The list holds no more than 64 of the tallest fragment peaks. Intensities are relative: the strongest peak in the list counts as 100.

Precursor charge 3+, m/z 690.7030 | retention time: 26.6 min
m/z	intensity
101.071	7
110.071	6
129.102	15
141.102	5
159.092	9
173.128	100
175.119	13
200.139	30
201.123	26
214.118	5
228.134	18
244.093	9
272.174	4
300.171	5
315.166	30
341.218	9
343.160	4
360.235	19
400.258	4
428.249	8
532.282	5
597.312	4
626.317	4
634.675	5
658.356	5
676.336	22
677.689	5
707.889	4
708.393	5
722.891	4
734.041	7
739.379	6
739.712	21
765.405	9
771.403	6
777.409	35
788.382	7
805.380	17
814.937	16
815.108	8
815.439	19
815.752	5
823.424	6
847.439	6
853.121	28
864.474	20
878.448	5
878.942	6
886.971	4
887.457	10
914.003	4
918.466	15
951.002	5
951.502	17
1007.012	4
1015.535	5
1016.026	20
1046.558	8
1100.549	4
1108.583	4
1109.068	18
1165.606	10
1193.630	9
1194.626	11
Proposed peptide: DGAVVVDVGINRVEDASAKR (90%)
Modified residues: none
Elemental formula: C86H148N28O31
Monoisotopic mass: 2069.0865 Da
Error: +0.3 ppm
Intensity explained: 14%
Bond coverage: 7 of 19
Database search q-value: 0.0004
Protein match: Bifunctional protein FolD (folD, B2UM17)
Taxon: Akkermansia muciniphila
Order taken from the database: D1-A3, G9-K19
Ion assignments:
175.119 → y1
244.093 → b3
343.160 → b4
658.356 → y12^2
707.889 → y13^2
708.393 → y13^2 13C
765.405 → y14^2
814.937 → y15^2
815.439 → y15^2 13C
864.474 → y16^2
914.003 → y17^2
Likely interfering peptide: TVNILWEKQSNHLFKLEGSGDGKR, charge 4, m/z 689.87; its peaks: b2 201.123, b3 315.166, y3 360.235, b4 428.249, y5 532.282, y7 676.336, y8 805.380, y9 918.466, y10 1046.558, y11 1193.630

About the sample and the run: The biological material was derived from Akkermansia muciniphila ATCC BAA-835. Conditions of this sample: strain: MucT (ATCC BAA-835); material: cells; medium: basal medium; treatment: vehicle control; time: 12 h. Enzymatic digestion was performed using trypsin. Acquisition: HCD on Orbitrap Exploris 480.